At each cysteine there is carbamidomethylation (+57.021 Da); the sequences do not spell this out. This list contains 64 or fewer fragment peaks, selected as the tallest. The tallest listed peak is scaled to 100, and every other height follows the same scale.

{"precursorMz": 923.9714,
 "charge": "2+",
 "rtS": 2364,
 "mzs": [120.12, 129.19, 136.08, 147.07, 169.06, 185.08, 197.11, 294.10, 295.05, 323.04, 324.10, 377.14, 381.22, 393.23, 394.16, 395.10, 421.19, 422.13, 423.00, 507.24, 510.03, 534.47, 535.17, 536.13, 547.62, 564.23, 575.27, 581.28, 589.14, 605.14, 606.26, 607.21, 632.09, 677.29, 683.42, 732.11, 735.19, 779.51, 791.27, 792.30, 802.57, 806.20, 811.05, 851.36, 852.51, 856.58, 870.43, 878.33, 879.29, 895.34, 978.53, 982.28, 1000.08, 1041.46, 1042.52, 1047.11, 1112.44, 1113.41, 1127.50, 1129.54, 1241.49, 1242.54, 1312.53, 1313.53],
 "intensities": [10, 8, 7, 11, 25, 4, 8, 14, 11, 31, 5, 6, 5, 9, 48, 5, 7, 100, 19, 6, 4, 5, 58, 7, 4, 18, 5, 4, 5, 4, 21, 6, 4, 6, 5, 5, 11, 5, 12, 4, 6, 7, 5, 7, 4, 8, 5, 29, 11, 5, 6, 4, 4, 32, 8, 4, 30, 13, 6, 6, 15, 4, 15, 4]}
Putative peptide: (pyro)-QNPVLAEAYSNLGNVFK, 0.99
Chemical formula: C84H127N21O26
Theoretical neutral mass: 1845.9261 Da
Matched intensity: 73%
Backbone bonds with an ion: 13 of 16
Source protein: UDP-N-acetylglucosamine--peptide N-acetylglucosaminyltransferase 110 kDa subunit (sxc, Q7KJA9)
Species: Drosophila melanogaster
Observed mass: 1845.928 Da
Residues the ladder does not order: Q1-P3, G13-N14
Matched peaks:
- 120.12: imm. F
- 136.08: imm. Y
- 147.07: y1
- 294.10: y2
- 323.04: b3
- 393.23: y3
- 394.16: a4
- 422.13: b4
- 423.00: b4 isotope
- 535.17: b5
- 536.13: b5 isotope
- 564.23: y5
- 589.14: b6-NH3
- 606.26: b6
- 607.21: b6 isotope
- 677.29: y6
- 735.19: b7
- 791.27: y7
- 792.30: y7 isotope
- 806.20: b8
- 878.33: y8
- 879.29: y8 isotope
- 1041.46: y9
- 1042.52: y9 isotope
- 1112.44: y10
- 1113.41: y10 isotope
- 1241.49: y11
- 1242.54: y11 isotope
- 1312.53: y12
- 1313.53: y12 isotope

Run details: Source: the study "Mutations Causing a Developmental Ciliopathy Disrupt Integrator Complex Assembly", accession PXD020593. The study's record names Drosophila melanogaster and Homo sapiens. Protein digestion was performed with trypsin. Instrument: Orbitrap Fusion. MS2 resolution: low (0.5 m/z tolerance).